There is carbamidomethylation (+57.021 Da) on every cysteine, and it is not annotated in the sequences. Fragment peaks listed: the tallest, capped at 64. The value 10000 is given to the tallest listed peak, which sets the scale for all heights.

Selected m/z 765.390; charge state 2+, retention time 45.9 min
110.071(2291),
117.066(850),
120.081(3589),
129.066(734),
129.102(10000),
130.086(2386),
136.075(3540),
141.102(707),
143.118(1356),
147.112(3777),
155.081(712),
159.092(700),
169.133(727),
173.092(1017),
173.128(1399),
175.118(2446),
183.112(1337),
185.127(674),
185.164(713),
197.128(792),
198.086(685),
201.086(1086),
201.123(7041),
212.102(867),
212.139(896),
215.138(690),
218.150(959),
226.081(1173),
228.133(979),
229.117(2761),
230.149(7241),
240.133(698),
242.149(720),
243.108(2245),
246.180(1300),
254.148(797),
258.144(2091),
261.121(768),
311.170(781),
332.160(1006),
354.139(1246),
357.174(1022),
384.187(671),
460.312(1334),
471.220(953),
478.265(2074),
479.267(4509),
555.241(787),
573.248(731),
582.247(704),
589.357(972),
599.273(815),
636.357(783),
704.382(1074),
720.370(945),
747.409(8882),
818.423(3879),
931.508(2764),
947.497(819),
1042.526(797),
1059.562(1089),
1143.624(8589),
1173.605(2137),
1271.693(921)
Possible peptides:
1. DLQNQINDETLVK 90%
Explained intensity: 36%
Backbone bonds with an ion: 10 of 12
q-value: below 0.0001
Source protein: Myosin G (C6JVY9)
Protein positions: 815-827
Observed mass: 1528.765 Da
Peak assignments: 129.102 is y(1)-H2O+, 130.086 is y(1)-NH3+, 147.112 is y(1)+, 201.123 is a(2)+, 229.117 is b(2)+, 246.180 is y(2)+, 357.174 is b(3)+, 460.312 is y(4)+, 471.220 is b(4)+, 582.247 is b(5)-NH3+, 589.357 is y(5)+, 599.273 is b(5)+, 704.382 is y(6)+, 818.423 is y(7)+, 931.508 is y(8)+, 1042.526 is y(9)-NH3+, 1059.562 is y(9)+, 1173.605 is y(10)+

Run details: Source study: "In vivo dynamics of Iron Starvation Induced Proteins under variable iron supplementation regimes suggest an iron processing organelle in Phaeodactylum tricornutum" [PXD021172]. Sample from Phaeodactylum tricornutum. Experimental condition: material: cells. The protease here was trypsin. Data acquired on Q Exactive Plus.